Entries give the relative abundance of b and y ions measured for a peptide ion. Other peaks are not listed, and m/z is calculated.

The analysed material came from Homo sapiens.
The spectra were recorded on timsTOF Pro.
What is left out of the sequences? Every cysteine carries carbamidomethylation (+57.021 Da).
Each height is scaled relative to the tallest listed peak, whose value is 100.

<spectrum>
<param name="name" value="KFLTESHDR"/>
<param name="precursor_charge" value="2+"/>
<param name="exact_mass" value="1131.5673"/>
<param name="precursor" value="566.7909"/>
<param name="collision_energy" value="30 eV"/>
<m_z>1004.480 958.463 857.411 744.327 643.279 514.237 290.146</m_z>
<I>54 16 75 93 48 100 34</I>
<label>"y8" "b8" "y7" "y6" "y5" "y4" "y2"</label>
</spectrum>

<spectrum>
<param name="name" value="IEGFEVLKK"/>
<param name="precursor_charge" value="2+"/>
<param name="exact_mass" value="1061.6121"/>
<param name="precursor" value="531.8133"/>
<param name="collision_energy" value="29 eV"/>
<m_z>949.535 820.493 763.471 675.335 616.403 487.360 447.224 388.292 300.155 275.208 243.134</m_z>
<I>64 95 58 11 56 42 67 49 42 100 44</I>
<label>"y8" "y7" "y6" "b6" "y5" "y4" "b4" "y3" "b3" "y2" "b2"</label>
</spectrum>

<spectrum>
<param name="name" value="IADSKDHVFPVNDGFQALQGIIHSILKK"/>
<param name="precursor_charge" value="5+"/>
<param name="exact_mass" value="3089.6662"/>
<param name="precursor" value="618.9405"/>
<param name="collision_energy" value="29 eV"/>
<m_z>1136.715 1013.505 1008.656 748.362 725.467 724.951 660.922 625.403 504.832 388.292</m_z>
<I>49 19 32 100 69 90 17 98 86 59</I>
<label>"y10" "b9" "y9" "b14 2+" "y6" "y13 2+" "y12 2+" "y11 2+" "y9 2+" "y3"</label>
</spectrum>

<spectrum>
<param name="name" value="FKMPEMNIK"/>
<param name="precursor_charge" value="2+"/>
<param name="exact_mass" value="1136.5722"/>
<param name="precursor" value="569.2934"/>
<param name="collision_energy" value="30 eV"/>
<m_z>991.474 990.511 862.416 764.347 731.376 634.323 633.307 505.280 407.211 374.240 276.171 260.197</m_z>
<I>10 5 37 11 100 14 11 38 30 28 18 13</I>
<label>"b8" "y8" "y7" "b6" "y6" "y5" "b5" "y4" "b3" "y3" "b2" "y2"</label>
</spectrum>

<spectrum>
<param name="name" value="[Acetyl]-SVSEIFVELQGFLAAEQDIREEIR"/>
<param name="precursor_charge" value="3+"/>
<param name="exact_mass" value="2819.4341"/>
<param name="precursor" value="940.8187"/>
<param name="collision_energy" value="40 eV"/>
<m_z>1296.669 1253.153 1188.632 1132.089 1058.559 1058.555 1009.021 944.500 887.958 823.928 815.473 804.414 795.418 705.345 558.277 445.193 316.150</m_z>
<I>41 39 43 100 55 79 74 84 10 64 25 18 46 23 35 22 33</I>
<label>"y22 2+" "y21 2+" "y20 2+" "y19 2+" "y8" "y18 2+" "y17 2+" "y16 2+" "y15 2+" "y14 2+" "y6" "b7" "y13 2+" "b6" "b5" "b4" "b3"</label>
</spectrum>

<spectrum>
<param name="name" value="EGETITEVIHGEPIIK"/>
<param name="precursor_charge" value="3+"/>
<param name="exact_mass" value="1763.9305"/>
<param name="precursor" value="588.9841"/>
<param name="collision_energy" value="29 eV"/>
<m_z>1005.609 906.541 793.457 725.419 674.895 656.398 618.353 530.246 316.114 260.197</m_z>
<I>57 27 15 77 51 73 78 59 36 100</I>
<label>"y9" "y8" "y7" "y13 2+" "y12 2+" "y6" "y11 2+" "b5" "b3" "y2"</label>
</spectrum>

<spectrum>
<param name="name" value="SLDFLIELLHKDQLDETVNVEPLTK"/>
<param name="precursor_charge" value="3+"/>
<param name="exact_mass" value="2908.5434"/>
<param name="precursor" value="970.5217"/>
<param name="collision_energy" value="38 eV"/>
<m_z>1357.721 1244.637 1046.568 890.978 818.429 800.451 576.303 458.297 316.150</m_z>
<I>35 26 24 42 56 23 33 100 22</I>
<label>"y12" "y11" "y18 2+" "b15 2+" "b7" "y7" "b5" "y4" "b3"</label>
</spectrum>